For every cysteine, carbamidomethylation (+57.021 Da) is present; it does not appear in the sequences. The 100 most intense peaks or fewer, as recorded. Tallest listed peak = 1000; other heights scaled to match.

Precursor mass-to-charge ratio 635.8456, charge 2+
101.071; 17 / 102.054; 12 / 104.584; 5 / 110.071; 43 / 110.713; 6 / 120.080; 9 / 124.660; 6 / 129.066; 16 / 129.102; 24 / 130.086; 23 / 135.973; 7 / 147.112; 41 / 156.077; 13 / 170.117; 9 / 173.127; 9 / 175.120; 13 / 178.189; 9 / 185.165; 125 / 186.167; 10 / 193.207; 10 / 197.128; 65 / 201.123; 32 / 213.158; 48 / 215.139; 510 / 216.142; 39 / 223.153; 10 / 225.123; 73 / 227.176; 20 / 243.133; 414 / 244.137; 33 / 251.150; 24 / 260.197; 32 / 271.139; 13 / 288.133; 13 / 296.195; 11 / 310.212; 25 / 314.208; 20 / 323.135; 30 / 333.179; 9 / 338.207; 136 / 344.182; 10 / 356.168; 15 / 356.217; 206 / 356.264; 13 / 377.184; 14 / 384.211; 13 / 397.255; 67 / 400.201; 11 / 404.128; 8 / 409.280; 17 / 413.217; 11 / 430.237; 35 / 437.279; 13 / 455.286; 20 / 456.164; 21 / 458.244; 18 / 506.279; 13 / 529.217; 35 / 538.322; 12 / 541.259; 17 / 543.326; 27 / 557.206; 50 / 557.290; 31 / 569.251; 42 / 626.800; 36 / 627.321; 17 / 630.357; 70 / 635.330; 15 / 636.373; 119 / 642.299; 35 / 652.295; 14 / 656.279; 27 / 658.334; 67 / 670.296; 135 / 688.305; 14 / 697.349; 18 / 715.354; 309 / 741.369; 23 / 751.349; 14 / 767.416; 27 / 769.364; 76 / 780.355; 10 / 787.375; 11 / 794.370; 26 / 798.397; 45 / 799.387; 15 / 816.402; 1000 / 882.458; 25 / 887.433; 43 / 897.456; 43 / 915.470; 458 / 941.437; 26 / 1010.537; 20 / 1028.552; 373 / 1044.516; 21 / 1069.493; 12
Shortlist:
  EILVTGTCHLK (99%)
Modifications: only the fixed ones
Formula: C55H95N15O17S
Matched intensity: 76%
Bonds covered: 9 of 10
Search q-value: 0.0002
Observed mass: 1269.677 Da
Stretches of unproven order: E1-I2
Annotated peaks: a1 = 102.054; imm(H) = 110.071; y1-18 = 129.102; y1-17 = 130.086; y1 = 147.112; internal VT-28 = 173.127; internal LV-28 = 185.165; internal LV-28 isotope = 186.167; internal VT = 201.123; internal LV = 213.158; a2 = 215.139; a2 isotope = 216.142; internal HL-28 = 223.153; b2-18 = 225.123; internal IL = 227.176; b2 = 243.133; b2 isotope = 244.137; internal HL = 251.150; y2 = 260.197; internal LVT-18 = 296.195; internal LVT = 314.208; b3-18 = 338.207; b3 = 356.217; y3 = 397.255; b4-18 = 437.279; b4 = 455.286; internal GTCH = 456.164; y8^2 = 458.244; b5-18 = 538.322; y4 = 557.290; y5 = 658.334; y6-18 = 697.349; y6 = 715.354; y7-18 = 798.397; y7 = 816.402; y8-18 = 897.456; y8 = 915.470; y9-18 = 1010.537; y9 = 1028.552

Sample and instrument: The digestion used trypsin. The data come from Orbitrap Fusion Lumos.